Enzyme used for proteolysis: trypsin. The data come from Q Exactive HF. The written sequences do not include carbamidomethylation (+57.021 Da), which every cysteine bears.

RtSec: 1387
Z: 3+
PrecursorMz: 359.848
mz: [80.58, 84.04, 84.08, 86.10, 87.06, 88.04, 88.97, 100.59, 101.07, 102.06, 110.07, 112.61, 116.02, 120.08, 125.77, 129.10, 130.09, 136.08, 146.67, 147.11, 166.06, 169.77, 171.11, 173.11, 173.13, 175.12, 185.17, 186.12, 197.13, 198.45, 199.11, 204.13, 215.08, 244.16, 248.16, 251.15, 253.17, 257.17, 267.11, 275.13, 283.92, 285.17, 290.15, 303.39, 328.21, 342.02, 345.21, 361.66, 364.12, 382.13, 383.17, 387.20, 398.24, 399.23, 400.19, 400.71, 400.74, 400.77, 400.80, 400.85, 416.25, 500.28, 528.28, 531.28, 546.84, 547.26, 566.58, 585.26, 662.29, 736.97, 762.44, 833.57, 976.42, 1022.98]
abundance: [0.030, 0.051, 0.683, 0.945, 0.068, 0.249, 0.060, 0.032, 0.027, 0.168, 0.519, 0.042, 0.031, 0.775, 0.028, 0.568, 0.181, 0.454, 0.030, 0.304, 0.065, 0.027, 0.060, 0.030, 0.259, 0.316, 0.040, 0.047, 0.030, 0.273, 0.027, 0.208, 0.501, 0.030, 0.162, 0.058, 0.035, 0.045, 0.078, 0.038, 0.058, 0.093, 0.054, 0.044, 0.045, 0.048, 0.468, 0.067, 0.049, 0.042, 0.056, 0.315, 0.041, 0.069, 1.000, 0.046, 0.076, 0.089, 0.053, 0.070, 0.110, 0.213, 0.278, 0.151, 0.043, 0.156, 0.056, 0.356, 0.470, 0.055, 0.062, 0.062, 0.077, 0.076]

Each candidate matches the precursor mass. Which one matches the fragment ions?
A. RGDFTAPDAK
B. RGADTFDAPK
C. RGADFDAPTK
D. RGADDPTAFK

Answer: C
Matched ions (b and y): 1 for A, 4 for B, 10 for C and 3 for D.

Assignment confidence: very high
What each peak is:
84.08  Imm-K-NH3
88.04  Imm-D
120.08  Imm-F
129.10  y1-H2O
130.09  y1-NH3
147.11  y1
173.11  y3^2
248.16  y2
257.17  a3
285.17  b3
345.21  y3
383.17  b4-NH3
398.24  y4-H2O
400.19  b4
416.25  y4
531.28  y5
547.26  b5
662.29  b6